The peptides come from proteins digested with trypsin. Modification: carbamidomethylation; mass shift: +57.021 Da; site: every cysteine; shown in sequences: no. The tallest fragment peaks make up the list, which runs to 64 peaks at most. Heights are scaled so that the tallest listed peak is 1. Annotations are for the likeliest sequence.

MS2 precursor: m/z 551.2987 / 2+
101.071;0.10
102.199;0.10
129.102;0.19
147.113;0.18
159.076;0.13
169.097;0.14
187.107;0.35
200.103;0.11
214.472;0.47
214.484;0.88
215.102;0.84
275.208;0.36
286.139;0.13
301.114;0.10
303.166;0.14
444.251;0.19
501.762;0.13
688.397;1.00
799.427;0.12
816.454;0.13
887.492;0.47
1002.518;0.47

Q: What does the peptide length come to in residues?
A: It contains 10 residues.

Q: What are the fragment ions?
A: 147.113 [y1 +K]; 275.208 [y2 +K]; 688.397 [y6]; 816.454 [y7 +Q]; 887.492 [y8 +A]; 444.251 [y8(2+)]; 1002.518 [y9 +D]; 501.762 [y9(2+)]; 215.102 [b2 +VD]; 286.139 [b3 +A]; 129.102 [y1-H2O]; 799.427 [y7-NH3]; 187.107 [a2]; 200.103 [int. AQ]; 301.114 [int. GNE]; 101.071 [Q immonium]

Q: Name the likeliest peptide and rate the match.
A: VDAQGNEIKK, almost certain

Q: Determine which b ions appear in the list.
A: b2 and b3.

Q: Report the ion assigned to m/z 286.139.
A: That's b3 at m/z 286.139, in other words the first 3 residues (VDA), charge 1+.

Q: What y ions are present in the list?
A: y1, y2, y6, y7, y8 and y9.